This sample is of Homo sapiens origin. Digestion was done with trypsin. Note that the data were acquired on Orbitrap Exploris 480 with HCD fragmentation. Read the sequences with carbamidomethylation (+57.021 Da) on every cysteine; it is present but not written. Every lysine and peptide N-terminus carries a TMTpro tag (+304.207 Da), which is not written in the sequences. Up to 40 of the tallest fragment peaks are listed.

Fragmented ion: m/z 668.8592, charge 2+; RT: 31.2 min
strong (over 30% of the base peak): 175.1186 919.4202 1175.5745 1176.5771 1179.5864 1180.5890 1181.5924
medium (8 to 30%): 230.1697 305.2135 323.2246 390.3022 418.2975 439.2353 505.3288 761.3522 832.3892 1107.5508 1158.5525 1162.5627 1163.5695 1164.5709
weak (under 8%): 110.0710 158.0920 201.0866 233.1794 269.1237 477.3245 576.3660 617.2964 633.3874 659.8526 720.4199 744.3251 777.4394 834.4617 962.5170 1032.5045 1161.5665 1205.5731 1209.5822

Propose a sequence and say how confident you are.
ISAGSGGQAER, confident, 99%

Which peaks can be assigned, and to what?
- 175.1186: y1 +R
- 617.2964: y6
- 761.3522: y8 +GS
- 832.3892: y9 +A
- 919.4202: y10 +S
- 418.2975: b1 +I
- 505.3288: b2 +S
- 576.3660: b3 +A
- 633.3874: b4 +G
- 720.4199: b5 +S
- 777.4394: b6 +G
- 834.4617: b7 +G
- 962.5170: b8 +Q
- 158.0920: y1-NH3
- 744.3251: y8-NH3
- 390.3022: a1
- 659.8526: precursor-H2O^2
- 305.2135: whole tag